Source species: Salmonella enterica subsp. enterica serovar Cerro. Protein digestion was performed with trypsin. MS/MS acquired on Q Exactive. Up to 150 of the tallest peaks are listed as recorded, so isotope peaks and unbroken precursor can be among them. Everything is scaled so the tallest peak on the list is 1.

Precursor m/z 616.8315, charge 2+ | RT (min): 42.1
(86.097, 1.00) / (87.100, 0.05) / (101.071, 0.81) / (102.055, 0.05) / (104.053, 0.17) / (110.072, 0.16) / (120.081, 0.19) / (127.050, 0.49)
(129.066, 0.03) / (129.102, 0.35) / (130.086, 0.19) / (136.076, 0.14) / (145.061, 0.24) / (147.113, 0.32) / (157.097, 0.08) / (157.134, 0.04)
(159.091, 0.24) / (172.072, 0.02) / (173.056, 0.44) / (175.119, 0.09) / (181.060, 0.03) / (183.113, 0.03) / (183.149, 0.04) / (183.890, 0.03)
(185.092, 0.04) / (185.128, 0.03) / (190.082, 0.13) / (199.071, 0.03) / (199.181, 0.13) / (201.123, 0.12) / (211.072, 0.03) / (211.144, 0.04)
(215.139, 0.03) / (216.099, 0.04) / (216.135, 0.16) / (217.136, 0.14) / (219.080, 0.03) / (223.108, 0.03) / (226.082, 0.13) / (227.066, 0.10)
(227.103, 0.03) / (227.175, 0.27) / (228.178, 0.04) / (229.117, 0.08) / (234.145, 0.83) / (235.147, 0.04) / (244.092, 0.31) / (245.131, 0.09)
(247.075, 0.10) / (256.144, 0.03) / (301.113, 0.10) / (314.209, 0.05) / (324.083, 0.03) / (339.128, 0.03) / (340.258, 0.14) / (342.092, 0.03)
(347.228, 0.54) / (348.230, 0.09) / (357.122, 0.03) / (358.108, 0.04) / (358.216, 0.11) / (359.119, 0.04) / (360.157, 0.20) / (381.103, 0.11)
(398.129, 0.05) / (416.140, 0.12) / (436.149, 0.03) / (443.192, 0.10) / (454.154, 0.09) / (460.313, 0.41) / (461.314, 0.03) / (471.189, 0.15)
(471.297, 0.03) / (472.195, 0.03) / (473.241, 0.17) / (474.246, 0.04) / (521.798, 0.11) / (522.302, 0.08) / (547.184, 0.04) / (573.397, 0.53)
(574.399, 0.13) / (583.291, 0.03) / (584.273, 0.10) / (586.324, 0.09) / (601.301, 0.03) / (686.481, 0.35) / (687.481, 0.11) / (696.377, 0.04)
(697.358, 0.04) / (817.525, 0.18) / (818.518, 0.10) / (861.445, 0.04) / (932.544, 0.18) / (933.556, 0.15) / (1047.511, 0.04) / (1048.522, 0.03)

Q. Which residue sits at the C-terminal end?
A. It is lysine (K).

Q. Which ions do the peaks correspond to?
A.
- 86.097: immonium L/I
- 87.100: immonium L/I isotope
- 101.071: immonium Q
- 104.053: immonium M
- 129.102: y1-H2O
- 130.086: y1-NH3
- 145.061: a2
- 147.113: y1
- 173.056: b2
- 183.113: internal LS-H2O
- 199.181: internal IL-CO
- 201.123: internal LS
- 216.099: internal DQ-CO
- 216.135: y2-H2O
- 217.136: internal MI-CO
- 219.080: internal DM-CO
- 227.175: internal IL
- 228.178: internal IL isotope
- 234.145: y2
- 235.147: y2 isotope
- 244.092: internal DQ
- 245.131: internal MI
- 247.075: internal DM
- 301.113: b3
- 314.209: internal LLS
- 340.258: internal ILL
- 347.228: y3
- 348.230: y3 isotope
- 358.216: internal MIL
- 359.119: internal DQD
- 360.157: internal DMI
- 398.129: b4-H2O
- 416.140: b4
- 460.313: y4
- 461.314: y4 isotope
- 471.297: internal MILL
- 473.241: internal DMIL
- 474.246: internal DMIL isotope
- 521.798: y9-H2O(2+)
- 522.302: y9-H2O(2+) isotope
- 547.184: b5
- 573.397: y5
- 574.399: y5 isotope
- 686.481: y6
- 687.481: y6 isotope
- 817.525: y7
- 932.544: y8
- 933.556: y8 isotope

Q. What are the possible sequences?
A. {"GDQDMILLLSK": 0.99}

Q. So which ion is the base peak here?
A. The identity of the m/z 86.097 peak is immonium L/I: the immonium ion of leucine or isoleucine.

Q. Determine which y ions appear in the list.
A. y1, y2, y3, y4, y5, y6, y7 and y8.

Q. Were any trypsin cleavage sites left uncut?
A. None.

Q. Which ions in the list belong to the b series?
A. b2, b3, b4 and b5.